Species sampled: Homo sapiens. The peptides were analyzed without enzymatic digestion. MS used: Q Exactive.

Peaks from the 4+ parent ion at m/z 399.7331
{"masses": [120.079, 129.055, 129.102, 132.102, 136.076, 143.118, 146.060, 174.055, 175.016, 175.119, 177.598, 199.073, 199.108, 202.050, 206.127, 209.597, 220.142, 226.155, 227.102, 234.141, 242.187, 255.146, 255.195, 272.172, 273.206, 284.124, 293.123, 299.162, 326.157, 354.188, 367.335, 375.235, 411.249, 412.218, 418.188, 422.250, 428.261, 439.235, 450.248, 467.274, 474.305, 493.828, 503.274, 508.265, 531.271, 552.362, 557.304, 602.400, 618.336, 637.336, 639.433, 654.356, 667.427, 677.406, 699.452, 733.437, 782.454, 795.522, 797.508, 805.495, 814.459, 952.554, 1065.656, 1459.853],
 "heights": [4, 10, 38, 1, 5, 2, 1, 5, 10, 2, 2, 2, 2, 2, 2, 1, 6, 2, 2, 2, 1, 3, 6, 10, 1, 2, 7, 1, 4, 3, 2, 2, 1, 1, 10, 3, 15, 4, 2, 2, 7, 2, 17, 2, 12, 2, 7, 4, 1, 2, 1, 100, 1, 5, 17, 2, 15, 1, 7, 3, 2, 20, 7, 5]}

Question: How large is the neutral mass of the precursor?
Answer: 1594.903 Da. Working: subtract the proton mass 1.00728 from the m/z, then multiply by 4.

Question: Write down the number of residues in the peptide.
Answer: Peptide length = 14 residues.

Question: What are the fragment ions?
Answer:
y1 +R: 175.12
y2 +P: 272.17
y4 +GV: 428.26
y5 +E: 557.30
y6 +P: 654.36
y7 +K: 782.45
y9 +GL: 952.55
b3 +M(ox)NR: 418.19
b3++: 209.60
b4 +I: 531.27
b7 +IGL: 814.46
y2-NH3: 255.15
y6-NH3: 637.34
b3-CH4SO: 354.19
b4-CH4SO: 467.27
a4: 503.27
int. PE-CO: 199.11
int. KP: 226.16
int. PE: 227.10
int. LK: 242.19
int. PEG: 284.12
int. KPEG: 412.22

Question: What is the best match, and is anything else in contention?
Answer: M(ox)NRIIGLKPEGVPR
Estimated confidence: 0.99

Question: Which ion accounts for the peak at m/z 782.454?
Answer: m/z 782.454 is labelled y7, which refers to the last 7 residues (KPEGVPR), charge 1+.

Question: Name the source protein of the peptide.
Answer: Sodium/potassium-transporting ATPase subunit beta-3 (ATP1B3, P54709), residues 175 to 188.

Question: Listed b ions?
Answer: b3, b4 and b7.

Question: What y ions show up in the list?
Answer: y1, y2, y4, y5, y6, y7 and y9.